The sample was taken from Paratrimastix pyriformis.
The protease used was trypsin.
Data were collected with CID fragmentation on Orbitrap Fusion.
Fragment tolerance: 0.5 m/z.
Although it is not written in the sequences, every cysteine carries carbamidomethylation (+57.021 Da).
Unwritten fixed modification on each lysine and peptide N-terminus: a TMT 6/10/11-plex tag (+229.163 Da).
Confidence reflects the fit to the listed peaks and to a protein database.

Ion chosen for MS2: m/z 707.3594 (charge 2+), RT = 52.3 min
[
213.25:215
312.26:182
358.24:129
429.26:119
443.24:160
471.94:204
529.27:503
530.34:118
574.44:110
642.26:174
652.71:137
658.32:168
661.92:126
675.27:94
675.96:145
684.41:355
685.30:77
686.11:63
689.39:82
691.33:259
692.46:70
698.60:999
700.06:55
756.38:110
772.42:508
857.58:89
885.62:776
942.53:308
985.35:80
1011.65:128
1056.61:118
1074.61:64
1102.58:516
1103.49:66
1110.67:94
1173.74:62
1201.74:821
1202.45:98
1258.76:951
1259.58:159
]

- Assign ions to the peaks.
  y2 +GH	213.25
y3 +V	312.26
y5 +GC	529.27
y6 +I	642.26
y7 +N	756.38
y9 +TQ	985.35
y10 +A	1056.61
b1 +Q	358.24
b2 +A	429.26
b4 +TQ	658.32
b5 +N	772.42
b6 +I	885.62
b7 +G	942.53
b8 +C	1102.58
b9 +V	1201.74
b10 +G	1258.76
a6	857.58
a8	1074.61
a9	1173.74
precursor-H2O 2+	698.60
b8 M+1	1103.49
b10 M+1	1259.58

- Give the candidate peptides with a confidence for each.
  QATQNIGCVGH (99%)

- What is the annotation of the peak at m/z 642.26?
  For m/z 642.26, the assignment is y6: the last 6 residues (IGCVGH), charge 1+.